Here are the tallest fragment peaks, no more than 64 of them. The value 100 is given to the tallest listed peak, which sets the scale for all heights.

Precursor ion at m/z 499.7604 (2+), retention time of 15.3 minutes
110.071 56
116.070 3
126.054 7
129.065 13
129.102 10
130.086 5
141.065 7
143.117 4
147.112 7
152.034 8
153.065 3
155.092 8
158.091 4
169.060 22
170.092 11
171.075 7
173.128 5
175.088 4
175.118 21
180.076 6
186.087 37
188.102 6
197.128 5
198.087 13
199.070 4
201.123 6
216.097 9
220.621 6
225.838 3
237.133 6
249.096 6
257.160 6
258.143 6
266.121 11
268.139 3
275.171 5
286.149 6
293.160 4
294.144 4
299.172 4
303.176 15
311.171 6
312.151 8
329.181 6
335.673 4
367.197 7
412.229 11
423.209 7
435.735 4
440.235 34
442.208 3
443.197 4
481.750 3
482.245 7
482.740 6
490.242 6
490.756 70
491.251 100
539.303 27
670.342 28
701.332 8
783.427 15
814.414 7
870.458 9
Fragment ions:
110.07: immonium H
158.09: y1-NH3
173.13: internal SL-CO
175.12: y1
188.10: a2
198.09: b2-H2O
199.07: b2-NH3
201.12: internal SL
216.10: b2
237.13: internal VH
286.15: y2-NH3
303.18: y2
311.17: b3-H2O
312.15: b3-NH3
329.18: b3
335.67: y5++
423.21: y3-NH3
435.74: y7++
440.24: y3
442.21: b4-H2O
443.20: b4-NH3
490.76: p-H2O++
491.25: p-NH3++
539.30: y4
670.34: y5
783.43: y6
870.46: y7
Matches: {"QSLMVHQR": 0.70}
Precursor neutral mass: 997.506 Da

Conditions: The sample analysed here came from Homo sapiens. PBAF (expressed in Expi293F cells) mixed 1:1 with acetylated nucleosome plus ADP-BeF3, cross-linked with DSS, acetone precipitated, reduced, alkylated, trypsin digested, C18 desalted; EASY-nLC, Q Exactive DDA, pLink2 analysis. Sample conditions: strain: Expi293F; material: purified recombinant PBAF complex bound to acetylated nucleosome; treatment: DSS cross-linking with ADP-BeF3. Proteins were subjected to digestion with trypsin. For these measurements the instrument was Q Exactive and fragmentation was done by HCD.